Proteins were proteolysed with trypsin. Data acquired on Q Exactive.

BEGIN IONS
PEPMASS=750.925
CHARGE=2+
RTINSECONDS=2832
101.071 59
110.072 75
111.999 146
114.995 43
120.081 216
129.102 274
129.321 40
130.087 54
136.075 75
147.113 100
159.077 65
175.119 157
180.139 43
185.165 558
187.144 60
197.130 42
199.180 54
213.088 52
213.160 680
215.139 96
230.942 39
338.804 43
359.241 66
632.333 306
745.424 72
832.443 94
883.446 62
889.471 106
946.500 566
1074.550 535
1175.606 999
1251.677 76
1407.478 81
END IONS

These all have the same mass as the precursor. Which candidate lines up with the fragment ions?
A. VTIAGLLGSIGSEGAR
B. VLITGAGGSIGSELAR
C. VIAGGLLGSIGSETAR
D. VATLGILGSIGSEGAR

B. Matches (b and y ions) = 2 for A, 10 for B, 2 for C and 2 for D.

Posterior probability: 99%
Peak annotations: internal TG at 159.077 | y1 at 175.119 | a2 at 185.165 | internal IT-CO at 187.144 | internal IT-H2O at 197.130 | b2 at 213.160 | internal IT at 215.139 | y3 at 359.241 | y6 at 632.333 | y7 at 745.424 | y8 at 832.443 | y9 at 889.471 | y10 at 946.500 | y12 at 1074.550 | y13 at 1175.606